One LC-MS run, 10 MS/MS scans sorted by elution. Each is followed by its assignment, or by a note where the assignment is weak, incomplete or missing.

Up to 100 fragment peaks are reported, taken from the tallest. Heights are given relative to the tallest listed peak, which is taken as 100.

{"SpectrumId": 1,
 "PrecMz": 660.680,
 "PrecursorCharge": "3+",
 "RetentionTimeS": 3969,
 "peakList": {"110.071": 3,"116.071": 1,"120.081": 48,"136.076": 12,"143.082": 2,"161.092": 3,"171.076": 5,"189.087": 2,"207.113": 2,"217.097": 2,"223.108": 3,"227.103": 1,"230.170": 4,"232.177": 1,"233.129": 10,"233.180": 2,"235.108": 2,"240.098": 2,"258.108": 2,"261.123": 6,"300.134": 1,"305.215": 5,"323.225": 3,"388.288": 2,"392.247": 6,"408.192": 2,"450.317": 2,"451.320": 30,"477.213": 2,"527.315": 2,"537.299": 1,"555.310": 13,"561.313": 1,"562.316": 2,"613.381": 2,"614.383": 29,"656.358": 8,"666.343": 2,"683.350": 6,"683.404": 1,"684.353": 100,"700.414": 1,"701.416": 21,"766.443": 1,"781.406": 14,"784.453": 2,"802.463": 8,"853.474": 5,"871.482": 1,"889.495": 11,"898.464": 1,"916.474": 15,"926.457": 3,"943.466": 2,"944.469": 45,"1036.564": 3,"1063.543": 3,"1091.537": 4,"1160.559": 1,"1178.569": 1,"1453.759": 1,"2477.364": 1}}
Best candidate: [TMTpro]-SYEPYFSTSYK[TMTpro], 99%
Modified residues: a TMTpro tag on the N-terminus and a TMTpro tag on K11; Chemical formula: C81[13C]14H136N14[15N]4O27; Theoretical neutral mass: 1979.0173 Da; Bonds covered: 10 of 10; Protein's organism: Rattus norvegicus; Order not fixed by the main ion series: none
Matched peaks: y1+ = 451.32; y2+ = 614.38; y3+ = 701.42; y4+ = 802.46; y5+ = 889.50; y6+ = 1036.56; b1+ = 392.25; b2+ = 555.31; b3+ = 684.35; b4+ = 781.41; b5+ = 944.47; b6+ = 1091.54; b7+ = 1178.57; y3-H2O+ = 683.40; y4-H2O+ = 784.45; y5-H2O+ = 871.48; b2-H2O+ = 537.30; b3-H2O+ = 666.34; b5-H2O+ = 926.46; b7-H2O+ = 1160.56; a2+ = 527.32; a3+ = 656.36; a5+ = 916.47; a6+ = 1063.54; int ST-CO = 161.09; int ST-H2O = 171.08; int ST = 189.09; int FS-CO = 207.11; int FS-H2O = 217.10; int EP = 227.10; int PY-CO = 233.13; int FS = 235.11; int PY = 261.12; int PYF = 408.19; imm. F = 120.08; imm. Y = 136.08; whole tag = 305.22

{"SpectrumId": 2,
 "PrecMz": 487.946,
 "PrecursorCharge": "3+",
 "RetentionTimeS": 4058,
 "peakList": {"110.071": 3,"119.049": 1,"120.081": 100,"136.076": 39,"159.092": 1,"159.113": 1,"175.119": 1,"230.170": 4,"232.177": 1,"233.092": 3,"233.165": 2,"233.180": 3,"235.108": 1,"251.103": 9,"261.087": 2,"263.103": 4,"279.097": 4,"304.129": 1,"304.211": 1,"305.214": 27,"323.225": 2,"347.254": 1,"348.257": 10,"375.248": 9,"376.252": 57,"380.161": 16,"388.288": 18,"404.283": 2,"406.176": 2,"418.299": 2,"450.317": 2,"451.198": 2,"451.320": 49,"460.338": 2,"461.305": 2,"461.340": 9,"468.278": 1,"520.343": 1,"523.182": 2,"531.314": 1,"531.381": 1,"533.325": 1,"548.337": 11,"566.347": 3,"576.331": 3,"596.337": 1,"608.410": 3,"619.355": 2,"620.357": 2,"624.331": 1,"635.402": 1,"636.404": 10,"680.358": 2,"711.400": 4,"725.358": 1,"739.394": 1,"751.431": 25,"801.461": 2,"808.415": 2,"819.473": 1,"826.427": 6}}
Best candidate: [TMTpro]-ALFDYD[Dehydrated]K[TMTpro], 85%
Modified residues: a TMTpro tag on the N-terminus, dehydration on D6 and a TMTpro tag on K7; Chemical formula: C57[13C]14H106N10[15N]4O18; Theoretical neutral mass: 1460.8161 Da; Bonds covered: 5 of 6; Order not fixed by the main ion series: L2-F3
Matched peaks: y1+ = 451.32; y2+ = 548.34; y3+ = 711.40; y4+ = 826.43; b1+ = 376.25; b3+ = 636.40; b4+ = 751.43; y2-NH3+ = 531.31; y4-H2O+ = 808.42; a1+ = 348.26; a2+ = 461.34; a3+ = 608.41; int YD[Dehydrated]-CO = 233.09; int FD-CO = 235.11; int DY-CO = 251.10; int YD[Dehydrated] = 261.09; int FD = 263.10; int DY = 279.10; int FDYD[Dehydrated] = 523.18; imm. F = 120.08; imm. Y = 136.08; whole tag = 305.21

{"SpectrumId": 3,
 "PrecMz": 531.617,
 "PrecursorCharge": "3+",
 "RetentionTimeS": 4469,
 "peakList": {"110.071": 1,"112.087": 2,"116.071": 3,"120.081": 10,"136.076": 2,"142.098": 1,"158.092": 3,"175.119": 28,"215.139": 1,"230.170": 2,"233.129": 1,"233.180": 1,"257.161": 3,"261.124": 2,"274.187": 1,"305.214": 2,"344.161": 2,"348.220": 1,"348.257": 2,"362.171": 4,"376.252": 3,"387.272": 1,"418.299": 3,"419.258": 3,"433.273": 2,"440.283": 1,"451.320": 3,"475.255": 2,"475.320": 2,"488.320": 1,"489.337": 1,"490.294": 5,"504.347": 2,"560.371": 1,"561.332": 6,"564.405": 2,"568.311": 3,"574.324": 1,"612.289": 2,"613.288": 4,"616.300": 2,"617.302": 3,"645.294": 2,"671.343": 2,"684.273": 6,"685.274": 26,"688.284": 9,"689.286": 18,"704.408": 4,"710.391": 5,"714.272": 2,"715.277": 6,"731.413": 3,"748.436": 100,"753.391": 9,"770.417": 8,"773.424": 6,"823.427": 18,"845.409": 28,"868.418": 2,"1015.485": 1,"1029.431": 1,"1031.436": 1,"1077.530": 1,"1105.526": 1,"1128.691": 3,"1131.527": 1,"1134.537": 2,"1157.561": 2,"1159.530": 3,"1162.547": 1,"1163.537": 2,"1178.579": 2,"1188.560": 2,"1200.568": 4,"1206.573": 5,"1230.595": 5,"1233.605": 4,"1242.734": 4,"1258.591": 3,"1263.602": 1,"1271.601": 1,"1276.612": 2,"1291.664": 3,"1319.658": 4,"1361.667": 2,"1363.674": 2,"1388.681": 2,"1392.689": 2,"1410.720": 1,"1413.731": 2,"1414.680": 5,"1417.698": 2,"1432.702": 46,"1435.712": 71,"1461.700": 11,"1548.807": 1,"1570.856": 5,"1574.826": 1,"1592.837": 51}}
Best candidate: [TMTpro]-AGGAFDPYTLVR and a sodium ion in place of a proton (+21.982 Da), position not fixed by the fragments, 90%
Protein's organism: Rattus norvegicus
Matched peaks: y1+ = 175.12; y2+ = 274.19; y3+ = 387.27; y4+ = 488.32; y6+ = 748.44; b1+ = 376.25; b2+ = 433.27; b3+ = 490.29; b4+ = 561.33; b6+ = 845.41; b8+ = 1105.53; b9+ = 1206.57; b10+ = 1319.66; y1-NH3+ = 158.09; y2-NH3+ = 257.16; y6-NH3+ = 731.41; y7-NH3+ = 868.42; y8-NH3+ = 1015.49; y11-NH3+ = 1200.57; b9-H2O+ = 1188.56; a1+ = 348.26; a8+ = 1077.53; a9+ = 1178.58; a10+ = 1291.66; p+ = 1592.84; int PYT-H2O = 344.16; int PYT = 362.17; int PYTL = 475.26; int PYTLV = 574.32; imm. R-NH3 = 112.09; imm. F = 120.08; imm. Y = 136.08; whole tag = 305.21

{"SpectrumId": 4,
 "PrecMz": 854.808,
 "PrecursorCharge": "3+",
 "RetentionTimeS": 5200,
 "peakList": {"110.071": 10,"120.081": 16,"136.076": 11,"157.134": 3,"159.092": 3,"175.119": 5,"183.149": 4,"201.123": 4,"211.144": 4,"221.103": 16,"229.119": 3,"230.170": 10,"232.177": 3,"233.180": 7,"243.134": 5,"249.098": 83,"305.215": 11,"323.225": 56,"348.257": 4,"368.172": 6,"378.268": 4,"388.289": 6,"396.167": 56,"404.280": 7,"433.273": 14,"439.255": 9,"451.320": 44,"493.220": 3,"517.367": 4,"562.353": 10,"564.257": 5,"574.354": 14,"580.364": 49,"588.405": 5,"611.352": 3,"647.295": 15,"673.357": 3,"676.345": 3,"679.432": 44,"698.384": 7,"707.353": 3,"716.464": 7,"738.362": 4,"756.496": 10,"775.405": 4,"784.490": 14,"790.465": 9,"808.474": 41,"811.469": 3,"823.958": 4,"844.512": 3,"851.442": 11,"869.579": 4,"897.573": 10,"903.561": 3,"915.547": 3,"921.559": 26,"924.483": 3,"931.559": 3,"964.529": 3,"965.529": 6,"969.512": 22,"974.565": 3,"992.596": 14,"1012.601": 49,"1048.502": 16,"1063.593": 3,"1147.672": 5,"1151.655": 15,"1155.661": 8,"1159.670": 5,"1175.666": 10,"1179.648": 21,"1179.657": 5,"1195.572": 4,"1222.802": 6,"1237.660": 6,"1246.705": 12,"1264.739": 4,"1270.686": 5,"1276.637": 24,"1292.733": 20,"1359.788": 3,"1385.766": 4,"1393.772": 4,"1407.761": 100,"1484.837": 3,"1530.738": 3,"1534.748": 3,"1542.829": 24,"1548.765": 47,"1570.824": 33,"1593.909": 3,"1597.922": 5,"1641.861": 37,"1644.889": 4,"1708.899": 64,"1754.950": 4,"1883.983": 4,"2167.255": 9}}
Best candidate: no reliable match

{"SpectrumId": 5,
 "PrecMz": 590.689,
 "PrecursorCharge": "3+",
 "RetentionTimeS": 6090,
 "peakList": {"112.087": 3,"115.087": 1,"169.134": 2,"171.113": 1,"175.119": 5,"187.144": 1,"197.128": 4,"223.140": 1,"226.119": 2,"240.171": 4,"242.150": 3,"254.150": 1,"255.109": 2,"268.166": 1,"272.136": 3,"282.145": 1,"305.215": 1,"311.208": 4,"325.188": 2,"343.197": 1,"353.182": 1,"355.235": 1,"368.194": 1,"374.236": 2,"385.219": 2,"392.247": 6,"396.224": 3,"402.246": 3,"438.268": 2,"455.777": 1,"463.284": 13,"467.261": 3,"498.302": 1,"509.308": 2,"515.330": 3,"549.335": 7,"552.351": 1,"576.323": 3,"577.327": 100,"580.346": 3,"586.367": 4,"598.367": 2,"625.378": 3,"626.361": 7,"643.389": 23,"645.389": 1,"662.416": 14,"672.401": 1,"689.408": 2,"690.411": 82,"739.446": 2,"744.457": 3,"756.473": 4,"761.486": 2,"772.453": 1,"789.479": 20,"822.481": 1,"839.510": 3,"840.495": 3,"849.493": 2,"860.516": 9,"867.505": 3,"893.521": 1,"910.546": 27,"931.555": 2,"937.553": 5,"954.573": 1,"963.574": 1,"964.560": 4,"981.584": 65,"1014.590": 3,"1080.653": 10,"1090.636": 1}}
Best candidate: [TMTpro]-SANLVAAT[Dehydrated]LGAILNR, 90%
Modified residues: a TMTpro tag on the N-terminus and dehydration on T8; Chemical formula: C72[13C]7H137N21[15N]2O22; Theoretical neutral mass: 1769.0484 Da; Bonds covered: 13 of 14; Protein's organism: Rattus norvegicus; Order not fixed by the main ion series: L13-N14
Matched peaks: y1+ = 175.12; y3+ = 402.25; y4+ = 515.33; y5+ = 586.37; y6+ = 643.39; y7+ = 756.47; y8+ = 839.51; y9+ = 910.55; y9++ = 455.78; y10+ = 981.58; y11+ = 1080.65; b1+ = 392.25; b2+ = 463.28; b3+ = 577.33; b4+ = 690.41; b5+ = 789.48; b6+ = 860.52; b7+ = 931.56; b8+ = 1014.59; y2-NH3+ = 272.14; y3-NH3+ = 385.22; y4-NH3+ = 498.30; y6-NH3+ = 626.36; y7-NH3+ = 739.45; y8-NH3+ = 822.48; y9-NH3+ = 893.52; y10-H2O+ = 963.57; y10-NH3+ = 964.56; y13-H2O++ = 645.39; b4-H2O+ = 672.40; b5-NH3+ = 772.45; a3+ = 549.34; a4+ = 662.42; a5+ = 761.49; int T[Dehydrated]L-CO = 169.13; int VA = 171.11; int T[Dehydrated]L = 197.13; int AAT[Dehydrated] = 226.12; int VAA = 242.15; int T[Dehydrated]LG = 254.15; int AT[Dehydrated]L = 268.17; int VAAT[Dehydrated] = 325.19; int LVAA = 355.24; imm. R-NH3 = 112.09; whole tag = 305.22

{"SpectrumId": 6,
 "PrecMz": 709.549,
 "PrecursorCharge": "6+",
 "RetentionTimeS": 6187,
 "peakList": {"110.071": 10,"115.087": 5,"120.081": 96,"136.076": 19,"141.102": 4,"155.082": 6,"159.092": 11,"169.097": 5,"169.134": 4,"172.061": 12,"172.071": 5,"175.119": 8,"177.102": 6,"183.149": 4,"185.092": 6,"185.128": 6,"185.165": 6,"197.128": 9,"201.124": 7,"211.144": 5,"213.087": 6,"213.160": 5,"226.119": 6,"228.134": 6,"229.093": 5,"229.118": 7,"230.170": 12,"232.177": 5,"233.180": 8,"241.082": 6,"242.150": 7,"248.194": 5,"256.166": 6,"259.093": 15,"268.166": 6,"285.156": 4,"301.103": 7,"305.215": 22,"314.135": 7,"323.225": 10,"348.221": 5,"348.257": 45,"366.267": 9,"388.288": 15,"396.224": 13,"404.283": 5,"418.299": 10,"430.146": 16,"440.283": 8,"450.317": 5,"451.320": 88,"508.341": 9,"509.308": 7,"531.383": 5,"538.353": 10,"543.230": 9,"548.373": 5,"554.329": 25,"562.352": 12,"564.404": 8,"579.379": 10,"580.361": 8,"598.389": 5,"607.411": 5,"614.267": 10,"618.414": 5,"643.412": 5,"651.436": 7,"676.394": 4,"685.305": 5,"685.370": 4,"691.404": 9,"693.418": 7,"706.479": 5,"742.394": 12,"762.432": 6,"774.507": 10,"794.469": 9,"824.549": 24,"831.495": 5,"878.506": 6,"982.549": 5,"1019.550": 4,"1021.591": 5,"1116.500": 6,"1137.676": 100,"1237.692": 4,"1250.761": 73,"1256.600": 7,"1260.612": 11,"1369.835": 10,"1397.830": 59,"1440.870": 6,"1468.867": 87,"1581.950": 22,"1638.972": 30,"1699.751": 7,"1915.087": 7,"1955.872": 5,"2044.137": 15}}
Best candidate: [TMTpro]-SK[TMTpro]PTDIFAIGFEEMVELNAGN[Deamidated]IVNASTTNQK[TMTpro], 30%; alternatively [TMTpro]-SK[TMTpro]PTDIFAIGFEEMVELN[Deamidated]AGNIVNASTTNQK[TMTpro], 30%; alternatively [TMTpro]-SK[TMTpro]PTDIFAIGFEEMVELNAGNIVN[Deamidated]ASTTNQK[TMTpro], 25%
Protein's organism: Rattus norvegicus
Matched peaks (best match): y1+ = 451.32; y2+ = 579.38; y3+ = 693.42; y4+ = 794.47; y6+ = 982.55; b2+ = 824.55; b5+ = 1137.68; b6+ = 1250.76; b7+ = 1397.83; b8+ = 1468.87; b9+ = 1581.95; b10+ = 1638.97; b12+ = 1915.09; b13+ = 2044.14; y2-NH3+ = 562.35; y3-NH3+ = 676.39; a7+ = 1369.84; a8+ = 1440.87; int AI = 185.13; int IV-CO = 185.17; int DI-CO = 201.12; int IV = 213.16; int LN = 228.13; int DI = 229.12; int EE-H2O = 241.08; int AIG = 242.15; int EE = 259.09; int VNA = 285.16; int PTD = 314.14; imm. F = 120.08; whole tag = 305.22

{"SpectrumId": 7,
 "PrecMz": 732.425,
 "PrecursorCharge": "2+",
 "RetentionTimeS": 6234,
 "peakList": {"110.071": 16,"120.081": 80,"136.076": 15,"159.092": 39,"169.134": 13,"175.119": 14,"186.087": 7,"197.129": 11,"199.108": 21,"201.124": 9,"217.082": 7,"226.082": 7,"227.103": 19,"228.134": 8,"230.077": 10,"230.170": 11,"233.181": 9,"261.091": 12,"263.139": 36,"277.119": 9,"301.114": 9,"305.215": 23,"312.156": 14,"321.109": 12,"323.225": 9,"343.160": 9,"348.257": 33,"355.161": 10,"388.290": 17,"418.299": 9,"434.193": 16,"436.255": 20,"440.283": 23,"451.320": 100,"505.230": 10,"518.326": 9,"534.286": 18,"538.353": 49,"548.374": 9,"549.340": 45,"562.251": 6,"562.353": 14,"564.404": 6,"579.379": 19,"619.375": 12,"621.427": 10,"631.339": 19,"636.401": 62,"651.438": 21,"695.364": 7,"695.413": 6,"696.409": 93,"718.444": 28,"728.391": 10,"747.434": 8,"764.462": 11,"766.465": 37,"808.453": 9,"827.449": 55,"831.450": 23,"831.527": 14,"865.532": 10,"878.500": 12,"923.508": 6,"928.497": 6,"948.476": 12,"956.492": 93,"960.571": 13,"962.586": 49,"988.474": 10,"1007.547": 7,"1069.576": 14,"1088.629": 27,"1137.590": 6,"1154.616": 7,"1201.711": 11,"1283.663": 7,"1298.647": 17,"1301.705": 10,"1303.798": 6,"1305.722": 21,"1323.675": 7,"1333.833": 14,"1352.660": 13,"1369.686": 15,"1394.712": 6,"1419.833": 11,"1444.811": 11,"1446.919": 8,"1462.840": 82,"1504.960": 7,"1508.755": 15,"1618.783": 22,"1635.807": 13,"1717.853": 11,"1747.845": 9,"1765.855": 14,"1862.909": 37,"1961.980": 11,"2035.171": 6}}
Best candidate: [TMTpro]-LGGSVLEQIPF, 80%
Matched peaks: y2+ = 263.14; b1+ = 418.30; b4+ = 619.38; b5+ = 718.44; b6+ = 831.53; b7+ = 960.57; b8+ = 1088.63; b9+ = 1201.71; imm. F = 120.08; whole tag = 305.22

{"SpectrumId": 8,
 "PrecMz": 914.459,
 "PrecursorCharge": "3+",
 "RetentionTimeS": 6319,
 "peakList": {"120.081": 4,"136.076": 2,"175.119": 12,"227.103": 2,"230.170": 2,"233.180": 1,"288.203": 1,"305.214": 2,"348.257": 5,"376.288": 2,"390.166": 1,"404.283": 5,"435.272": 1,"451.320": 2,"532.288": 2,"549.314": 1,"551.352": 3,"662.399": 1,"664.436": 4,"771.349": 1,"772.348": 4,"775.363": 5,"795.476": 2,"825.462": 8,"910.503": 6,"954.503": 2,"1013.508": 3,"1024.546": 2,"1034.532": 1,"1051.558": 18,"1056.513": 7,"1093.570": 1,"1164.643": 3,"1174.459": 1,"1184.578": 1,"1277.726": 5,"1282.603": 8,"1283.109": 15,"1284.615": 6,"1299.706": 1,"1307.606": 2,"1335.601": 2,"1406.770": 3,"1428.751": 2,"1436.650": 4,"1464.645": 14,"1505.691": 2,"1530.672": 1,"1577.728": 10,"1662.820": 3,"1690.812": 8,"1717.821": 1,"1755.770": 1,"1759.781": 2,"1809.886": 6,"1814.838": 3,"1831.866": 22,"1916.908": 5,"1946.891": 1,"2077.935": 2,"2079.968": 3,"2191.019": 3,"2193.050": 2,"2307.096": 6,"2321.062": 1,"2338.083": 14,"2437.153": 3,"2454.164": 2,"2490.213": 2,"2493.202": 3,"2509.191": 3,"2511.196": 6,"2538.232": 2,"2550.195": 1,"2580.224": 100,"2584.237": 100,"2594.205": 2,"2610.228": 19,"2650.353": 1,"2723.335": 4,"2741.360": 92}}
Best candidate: [TMTpro]-VFIMDNC[Carbamidomethyl]EELIPEYLNFIR with a sodium ion in place of a proton (+21.982 Da) (unlocalised), 90%
Matched peaks: y1+ = 175.12; y2+ = 288.20; y3+ = 435.27; y4+ = 549.31; y5+ = 662.40; y6+ = 825.46; y7+ = 954.50; y8+ = 1051.56; y9+ = 1164.64; y10+ = 1277.73; y11+ = 1406.77; y13+ = 1717.82; y14+ = 1831.87; y15+ = 1946.89; y16+ = 2077.94; y17+ = 2191.02; y18+ = 2338.08; b1+ = 404.28; b2+ = 551.35; b3+ = 664.44; b4+ = 795.48; b5+ = 910.50; b6+ = 1024.55; b7+ = 1184.58; b8+ = 1335.60; b9+ = 1464.65; b10+ = 1577.73; b11+ = 1690.81; b13+ = 1916.91; b14+ = 2079.97; b15+ = 2193.05; b16+ = 2307.10; b17+ = 2454.16; y4-NH3+ = 532.29; y8-NH3+ = 1034.53; y14-NH3+ = 1814.84; y18-NH3+ = 2321.06; b17-NH3+ = 2437.15; a1+ = 376.29; a8+ = 1307.61; a9+ = 1436.65; a11+ = 1662.82; p+ = 2741.36; int PEY = 390.17; imm. F = 120.08; imm. Y = 136.08; whole tag = 305.21

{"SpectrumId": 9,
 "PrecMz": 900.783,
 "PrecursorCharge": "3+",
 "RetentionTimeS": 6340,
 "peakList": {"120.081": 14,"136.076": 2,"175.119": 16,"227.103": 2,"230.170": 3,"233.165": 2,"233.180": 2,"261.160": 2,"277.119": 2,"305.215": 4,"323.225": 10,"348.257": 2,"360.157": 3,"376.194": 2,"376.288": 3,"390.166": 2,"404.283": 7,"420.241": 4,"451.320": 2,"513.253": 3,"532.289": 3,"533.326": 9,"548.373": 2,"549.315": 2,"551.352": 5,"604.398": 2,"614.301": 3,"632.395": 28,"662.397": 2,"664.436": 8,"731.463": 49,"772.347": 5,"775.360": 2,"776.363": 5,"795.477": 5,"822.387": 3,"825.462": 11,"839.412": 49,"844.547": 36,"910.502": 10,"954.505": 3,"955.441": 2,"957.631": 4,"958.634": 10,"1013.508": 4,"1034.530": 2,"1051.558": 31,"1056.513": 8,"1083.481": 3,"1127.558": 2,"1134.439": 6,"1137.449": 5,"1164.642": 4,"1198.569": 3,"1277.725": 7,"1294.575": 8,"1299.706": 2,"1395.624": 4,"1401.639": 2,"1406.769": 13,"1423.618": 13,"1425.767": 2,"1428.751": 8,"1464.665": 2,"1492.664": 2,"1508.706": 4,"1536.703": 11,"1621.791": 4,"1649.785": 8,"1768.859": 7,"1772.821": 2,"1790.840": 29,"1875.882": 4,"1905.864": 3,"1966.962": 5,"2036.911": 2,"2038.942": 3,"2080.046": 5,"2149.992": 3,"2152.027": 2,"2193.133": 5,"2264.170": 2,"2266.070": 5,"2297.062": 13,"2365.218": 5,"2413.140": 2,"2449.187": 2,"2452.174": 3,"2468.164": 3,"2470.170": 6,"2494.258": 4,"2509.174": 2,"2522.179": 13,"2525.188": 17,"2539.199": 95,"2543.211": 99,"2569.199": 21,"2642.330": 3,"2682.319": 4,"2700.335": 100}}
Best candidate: [TMTpro]-VFIMDSC[Carbamidomethyl]DELIPEYLNFIR, carrying a sodium ion in place of a proton (+21.982 Da) at an undetermined site, 90%
Protein's organism: Rattus norvegicus
Matched peaks: y1+ = 175.12; y4+ = 549.32; y5+ = 662.40; y6+ = 825.46; y7+ = 954.51; y8+ = 1051.56; y9+ = 1164.64; y10+ = 1277.73; y11+ = 1406.77; y14+ = 1790.84; y15+ = 1905.86; y16+ = 2036.91; y17+ = 2149.99; y18+ = 2297.06; b1+ = 404.28; b2+ = 551.35; b3+ = 664.44; b4+ = 795.48; b5+ = 910.50; b8+ = 1294.58; b9+ = 1423.62; b10+ = 1536.70; b11+ = 1649.79; b13+ = 1875.88; b14+ = 2038.94; b15+ = 2152.03; b16+ = 2266.07; b17+ = 2413.14; y4-NH3+ = 532.29; y8-NH3+ = 1034.53; y14-H2O+ = 1772.82; a1+ = 376.29; a9+ = 1395.62; a10+ = 1508.71; a11+ = 1621.79; p+ = 2700.34; int IMD = 360.16; int PEY = 390.17; imm. F = 120.08; imm. Y = 136.08; whole tag = 305.22

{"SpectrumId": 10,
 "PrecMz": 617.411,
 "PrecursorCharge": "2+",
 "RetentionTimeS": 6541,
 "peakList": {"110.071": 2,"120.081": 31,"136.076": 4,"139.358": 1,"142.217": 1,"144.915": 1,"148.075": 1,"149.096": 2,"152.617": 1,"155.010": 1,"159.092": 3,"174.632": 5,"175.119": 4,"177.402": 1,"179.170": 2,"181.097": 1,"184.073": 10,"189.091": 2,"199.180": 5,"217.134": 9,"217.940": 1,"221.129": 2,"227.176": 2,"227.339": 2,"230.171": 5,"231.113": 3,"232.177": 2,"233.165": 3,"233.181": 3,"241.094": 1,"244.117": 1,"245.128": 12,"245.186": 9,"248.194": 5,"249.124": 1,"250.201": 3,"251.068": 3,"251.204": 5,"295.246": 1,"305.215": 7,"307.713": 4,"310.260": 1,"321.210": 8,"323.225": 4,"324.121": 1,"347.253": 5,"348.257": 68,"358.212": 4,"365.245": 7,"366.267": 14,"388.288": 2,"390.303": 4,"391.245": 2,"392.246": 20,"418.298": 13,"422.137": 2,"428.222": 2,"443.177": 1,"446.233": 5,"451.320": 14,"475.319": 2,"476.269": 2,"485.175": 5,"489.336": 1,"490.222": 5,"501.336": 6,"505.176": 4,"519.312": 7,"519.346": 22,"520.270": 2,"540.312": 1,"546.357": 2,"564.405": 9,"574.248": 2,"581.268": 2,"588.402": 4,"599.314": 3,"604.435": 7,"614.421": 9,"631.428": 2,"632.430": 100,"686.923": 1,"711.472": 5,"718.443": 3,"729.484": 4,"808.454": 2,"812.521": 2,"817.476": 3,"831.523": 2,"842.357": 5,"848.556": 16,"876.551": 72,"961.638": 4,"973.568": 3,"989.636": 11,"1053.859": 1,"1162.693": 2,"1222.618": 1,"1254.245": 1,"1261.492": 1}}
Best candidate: [TMTpro]-LTLPFLLL, 50%; alternatively [TMTpro]-LTIPFLLI, 50%
Matched peaks (best match): y2+ = 245.19; b1+ = 418.30; b2+ = 519.35; b3+ = 632.43; b4+ = 729.48; b5+ = 876.55; b6+ = 989.64; y2-H2O+ = 227.18; b2-H2O+ = 501.34; b3-H2O+ = 614.42; b4-H2O+ = 711.47; a1+ = 390.30; a3+ = 604.44; a5+ = 848.56; a6+ = 961.64; int PF-CO = 217.13; int PF = 245.13; int LPF = 358.21; imm. F = 120.08; whole tag = 305.22

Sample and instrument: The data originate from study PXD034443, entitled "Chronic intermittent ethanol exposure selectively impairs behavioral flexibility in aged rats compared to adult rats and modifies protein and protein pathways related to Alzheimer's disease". Sample: Rattus norvegicus. Conditions of this sample: material: hippocampus; time: aged (70 weeks old at start); tmt mix: ethanol gavage and water gavage rats; fraction: 7. Proteolysis: trypsin. Spectra were acquired on Q Exactive HF.